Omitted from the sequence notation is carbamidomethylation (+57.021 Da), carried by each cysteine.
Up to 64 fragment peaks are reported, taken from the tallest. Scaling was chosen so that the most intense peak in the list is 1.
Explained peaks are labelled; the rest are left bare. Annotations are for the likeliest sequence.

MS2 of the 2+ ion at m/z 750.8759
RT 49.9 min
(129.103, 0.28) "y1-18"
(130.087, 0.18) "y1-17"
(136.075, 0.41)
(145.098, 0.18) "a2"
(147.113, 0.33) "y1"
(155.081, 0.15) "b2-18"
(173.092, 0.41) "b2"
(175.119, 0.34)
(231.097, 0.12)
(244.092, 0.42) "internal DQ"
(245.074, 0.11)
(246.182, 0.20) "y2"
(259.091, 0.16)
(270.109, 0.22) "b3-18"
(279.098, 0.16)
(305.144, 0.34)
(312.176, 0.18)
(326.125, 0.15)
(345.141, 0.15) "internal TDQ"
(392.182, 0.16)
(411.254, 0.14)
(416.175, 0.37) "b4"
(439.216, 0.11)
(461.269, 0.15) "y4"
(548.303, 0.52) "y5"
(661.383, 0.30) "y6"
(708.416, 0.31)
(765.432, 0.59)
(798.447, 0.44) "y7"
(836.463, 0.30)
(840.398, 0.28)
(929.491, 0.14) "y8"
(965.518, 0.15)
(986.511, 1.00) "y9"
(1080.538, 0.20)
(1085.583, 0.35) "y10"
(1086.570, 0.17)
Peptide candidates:
  ATDQVGMHISSQVK (99%)
Modified residues: none | Calculated mass: 1499.7402 Da | Error: -2.0 ppm | Backbone bonds with an ion: 10 of 13 | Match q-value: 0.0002 | Observed mass: 1499.737 Da

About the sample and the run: Sampled organism(s): Rattus norvegicus. Sample conditions: material: neonatal cardiomyocyte and sympathetic neuron co-culture cells; treatment: co-culture with sympathetic stellate neurons. Proteolysis: trypsin. Spectra were acquired on Q Exactive.